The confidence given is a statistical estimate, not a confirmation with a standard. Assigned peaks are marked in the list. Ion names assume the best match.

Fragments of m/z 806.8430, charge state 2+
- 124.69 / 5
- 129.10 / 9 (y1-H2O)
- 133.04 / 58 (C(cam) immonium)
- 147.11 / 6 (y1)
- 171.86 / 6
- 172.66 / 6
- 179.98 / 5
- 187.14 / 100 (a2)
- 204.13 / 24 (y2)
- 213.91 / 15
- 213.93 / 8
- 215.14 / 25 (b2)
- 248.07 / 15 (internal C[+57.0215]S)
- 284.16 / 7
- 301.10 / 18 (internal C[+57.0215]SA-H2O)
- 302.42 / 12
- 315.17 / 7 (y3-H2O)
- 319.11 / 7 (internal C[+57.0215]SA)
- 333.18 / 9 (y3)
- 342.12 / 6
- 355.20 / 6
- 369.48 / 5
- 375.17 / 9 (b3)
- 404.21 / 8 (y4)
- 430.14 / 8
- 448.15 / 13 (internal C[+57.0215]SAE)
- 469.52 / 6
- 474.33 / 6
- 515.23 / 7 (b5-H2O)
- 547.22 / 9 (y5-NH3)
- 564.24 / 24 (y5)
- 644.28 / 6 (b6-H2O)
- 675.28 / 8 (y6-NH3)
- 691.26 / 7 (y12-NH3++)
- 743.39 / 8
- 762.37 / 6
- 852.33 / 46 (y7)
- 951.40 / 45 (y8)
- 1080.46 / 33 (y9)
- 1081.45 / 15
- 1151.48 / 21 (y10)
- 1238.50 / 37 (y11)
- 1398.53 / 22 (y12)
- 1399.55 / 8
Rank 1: TLC[+57.0215]SAEVC[+57.0215]QC[+57.0215]AEGK
How sure: 99%
Molecular formula: C62H105N19O25S3
Calculated mass: 1611.6691 Da
Precursor error: +1.4 ppm
Backbone bonds with an ion: 11 of 13
Neutral mass: 1611.671 Da
Specificity: one end was not made by the enzyme

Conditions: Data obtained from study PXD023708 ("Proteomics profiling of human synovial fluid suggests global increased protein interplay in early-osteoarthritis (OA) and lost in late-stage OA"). Source species: Homo sapiens. Conditions of this sample: material: synovial fluid; clinical group: knee osteoarthritis. Digestion: trypsin. Mass spectrometer: Q Exactive HF-X. Fragmentation method: HCD.